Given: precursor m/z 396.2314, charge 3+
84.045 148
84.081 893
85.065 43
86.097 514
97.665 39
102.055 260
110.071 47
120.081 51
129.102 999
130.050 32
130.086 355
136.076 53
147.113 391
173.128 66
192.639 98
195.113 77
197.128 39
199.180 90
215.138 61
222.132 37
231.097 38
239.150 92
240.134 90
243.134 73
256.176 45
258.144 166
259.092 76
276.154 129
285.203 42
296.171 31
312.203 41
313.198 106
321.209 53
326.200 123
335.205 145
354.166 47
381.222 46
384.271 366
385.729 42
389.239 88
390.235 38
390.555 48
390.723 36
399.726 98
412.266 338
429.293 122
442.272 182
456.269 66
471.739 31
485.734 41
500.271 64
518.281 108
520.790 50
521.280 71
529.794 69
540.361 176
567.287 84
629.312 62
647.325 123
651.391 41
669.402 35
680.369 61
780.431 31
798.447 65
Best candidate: VRGVKEELEK - 0.99
Calculated monoisotopic mass: 1185.6717 Da
Precursor error: +0.5 ppm
Share of listed intensity explained: 80%
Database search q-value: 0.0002
Precursor neutral mass: 1185.672 Da
Ion assignments: 129.102 y(1)-H2O, 84.081 immonium K-NH3, 86.097 immonium L/I, 147.113 y(1), 384.271 a(4), 130.086 y(1)-NH3, 412.266 b(4), 102.055 immonium E, 540.361 b(5), 258.144 y(2)-H2O, 84.045 immonium E-H2O, 335.205 b(6)++, 276.154 y(2), 326.200 b(6)-H2O++, 647.325 y(5), 518.281 y(4), 313.198 b(3), 399.726 b(7)++, 239.150 b(2)-NH3, 389.239 y(3), 259.092 int EE, 243.134 int EL, 456.269 b(8)++, 798.447 b(7), 500.271 y(4)-H2O, 629.312 y(5)-H2O, 215.138 int EL-CO, 120.081 b(2)-NH3++, 520.790 b(9)++, 390.555 prec-NH3+++, 256.176 b(2), 285.203 a(3), 651.391 b(6)-H2O, 231.097 int EE-CO, 390.723 b(7)-H2O++, 669.402 b(6), 296.171 b(3)-NH3, 780.431 b(7)-H2O

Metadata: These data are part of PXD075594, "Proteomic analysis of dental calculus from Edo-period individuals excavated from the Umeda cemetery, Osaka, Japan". Enzymatic digestion was performed using trypsin. Instrument: Q Exactive Plus (fragmentation by HCD).